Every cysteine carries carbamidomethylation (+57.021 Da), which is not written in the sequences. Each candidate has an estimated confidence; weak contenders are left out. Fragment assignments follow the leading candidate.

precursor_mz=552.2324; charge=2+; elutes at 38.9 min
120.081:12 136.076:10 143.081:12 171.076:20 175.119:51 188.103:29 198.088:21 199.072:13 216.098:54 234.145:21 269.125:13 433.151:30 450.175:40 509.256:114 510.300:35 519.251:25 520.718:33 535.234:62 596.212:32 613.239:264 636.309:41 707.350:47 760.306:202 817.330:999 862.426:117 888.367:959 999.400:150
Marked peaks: 175.12 [y1 +R], 450.18 [y3 +CD], 613.24 [y4 +Y], 760.31 [y5 +F], 817.33 [y6 +G], 888.37 [y7 +A], 216.10 [b2 +NT], 433.15 [y3-NH3], 596.21 [y4-NH3], 198.09 [b2-H2O], 199.07 [b2-NH3], 269.13 [b3-H2O], 188.10 [a2], 120.08 [imm. F], 136.08 [imm. Y]
Possible identities: {"NTAGFYCDR": 0.99}
Modifications: only the fixed ones; Intensity explained: 80%; Cleavages seen: 6 of 8; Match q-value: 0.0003; Source protein: Laminin subunit gamma-1 (LAMC1, P11047); Location: 855-863; Measured neutral mass: 1102.450 Da; Peptide ends: one end was not made by the enzyme

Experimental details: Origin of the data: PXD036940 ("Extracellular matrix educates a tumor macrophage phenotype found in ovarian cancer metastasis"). Species: Homo sapiens. The study asks whether the tumor extracellular matrix directly educates tumor-associated macrophage phenotypes in ovarian cancer omental metastasis. Patient metastatic tissues were decellularized, and their ECM composition was profiled by ECM-focused proteomics; these profiles were grouped into ECM composition groups and related to disease score and immune cell counts. Monocytes were then cultured on the decellularized tissues. Cleavage enzyme: trypsin. Analysis was carried out on Q Exactive.